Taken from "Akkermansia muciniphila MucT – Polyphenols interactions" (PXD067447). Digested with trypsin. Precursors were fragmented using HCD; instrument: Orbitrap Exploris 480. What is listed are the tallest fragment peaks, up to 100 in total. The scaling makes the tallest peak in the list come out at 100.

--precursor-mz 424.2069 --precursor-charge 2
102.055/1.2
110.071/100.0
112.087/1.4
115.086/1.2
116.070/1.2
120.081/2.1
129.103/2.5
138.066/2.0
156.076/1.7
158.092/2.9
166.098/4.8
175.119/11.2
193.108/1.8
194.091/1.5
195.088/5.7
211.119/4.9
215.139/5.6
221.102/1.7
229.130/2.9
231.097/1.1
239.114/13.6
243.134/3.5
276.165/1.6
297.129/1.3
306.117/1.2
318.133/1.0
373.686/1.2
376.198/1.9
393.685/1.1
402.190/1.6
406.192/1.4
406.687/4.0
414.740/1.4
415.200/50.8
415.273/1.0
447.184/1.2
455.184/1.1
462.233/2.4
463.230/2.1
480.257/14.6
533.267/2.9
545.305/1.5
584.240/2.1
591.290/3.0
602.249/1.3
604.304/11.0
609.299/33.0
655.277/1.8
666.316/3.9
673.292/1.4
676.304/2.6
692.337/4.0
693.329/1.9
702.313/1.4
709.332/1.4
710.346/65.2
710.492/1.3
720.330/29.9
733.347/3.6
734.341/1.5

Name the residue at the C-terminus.
R, that is, arginine.

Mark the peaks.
{"y1 +R": 175.119, "y4 +SFA": 480.257, "y5 +E": 609.299, "y6 +T": 710.346, "b2 +HT": 239.114, "b4 +ES": 455.184, "b6 +FA": 673.292, "y1-NH3": 158.092, "y2-NH3": 229.130, "y3-NH3": 376.198, "y4-NH3": 463.230, "y5-H2O": 591.290, "y6-H2O": 692.337, "b2-H2O": 221.102, "b5-H2O": 584.240, "b6-H2O": 655.277, "a2": 211.119, "precursor-H2O++": 415.200, "int TE": 231.097, "Imm-E": 102.055, "Imm-H": 110.071, "Imm-R-NH3": 112.087, "Imm-F": 120.081}

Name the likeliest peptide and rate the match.
1. HTESFAR: 99%

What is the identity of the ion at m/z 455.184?
m/z 455.184 corresponds to b4, i.e. the first 4 residues (HTES), charge 1+.

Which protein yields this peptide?
Twitching motility protein (Amuc_0165, B2ULW5), residues 189 to 195.

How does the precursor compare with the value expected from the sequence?
Calculated m/z 424.2065 implies an error of +1.0 ppm.

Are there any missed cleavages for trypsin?
Count: 0.